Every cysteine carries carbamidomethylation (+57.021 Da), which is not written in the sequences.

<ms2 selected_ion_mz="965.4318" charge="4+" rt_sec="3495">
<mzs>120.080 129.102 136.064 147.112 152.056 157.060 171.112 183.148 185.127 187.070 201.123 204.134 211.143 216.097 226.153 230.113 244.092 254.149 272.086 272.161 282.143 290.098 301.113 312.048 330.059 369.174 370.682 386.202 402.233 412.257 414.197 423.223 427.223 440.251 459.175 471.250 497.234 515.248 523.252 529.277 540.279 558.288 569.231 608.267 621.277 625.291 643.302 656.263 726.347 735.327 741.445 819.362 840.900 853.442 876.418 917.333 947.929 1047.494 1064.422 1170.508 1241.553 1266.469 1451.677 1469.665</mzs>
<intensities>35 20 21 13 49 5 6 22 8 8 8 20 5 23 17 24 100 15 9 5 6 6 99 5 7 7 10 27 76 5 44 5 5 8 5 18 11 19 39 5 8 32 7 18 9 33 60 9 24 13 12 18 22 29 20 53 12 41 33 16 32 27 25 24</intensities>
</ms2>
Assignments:
- y1 +K, 147.112
- y2 +G, 204.134
- y4 +PT, 402.233
- y5 +S(ph), 569.231
- y6 +S, 656.263
- y8 +TC, 917.333
- y8++, 459.175
- y11 +SDF, 1266.469
- b2 +NE, 244.092
- b3 +G, 301.113
- b4 +I, 414.197
- b5 +T, 515.248
- b6 +Q, 643.302
- b8 +PL, 853.442
- b20++, 1047.494
- y1-H2O, 129.102
- y5-H3PO4, 471.250
- y6-H3PO4, 558.288
- y8-H3PO4, 819.362
- b5-H2O, 497.234
- b6-H2O, 625.291
- a2, 216.097
- a4, 386.202
- internal-GI, 171.112
- internal-PL-CO, 183.148
- internal-AI, 185.127
- internal-EG, 187.070
- internal-LS, 201.123
- internal-PL, 211.143
- internal-PK, 226.153
- internal-TQ, 230.113
- internal-GIT-H2O, 254.149
- internal-SSD-H2O, 272.086
- internal-GIT, 272.161
- internal-SSD, 290.098
- internal-PLPD, 423.223
- internal-ITQP, 440.251
- immonium F, 120.080
First choice: NEGITQPLPDSPKPM(ox)GTDQAIDALSSDFTCSS(ph)PTGK
Chance of being right: 90%
PTMs: oxidation on M15 and phosphorylation on S32
Matched intensity: 69%
Protein: Calpastatin (Cast, P51125)
Measured neutral mass: 3857.698 Da
Order not shown by the fragments: N1-E2, P7-L8, P9-A20, I21-S25, S26-F28, T29-C30, P33-T34

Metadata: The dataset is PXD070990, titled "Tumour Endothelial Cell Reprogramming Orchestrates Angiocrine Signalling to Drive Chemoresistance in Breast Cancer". Taxon: Mus musculus. Recorded for this sample: strain: MMTV-PyMT tumour-derived cancer cells; material: cultured tumour epithelial cells; time: 2 days; extract: phosphopeptides (TiO2 enrichment). The peptides come from proteins digested with trypsin. Measurements were performed with Q Exactive as the instrument.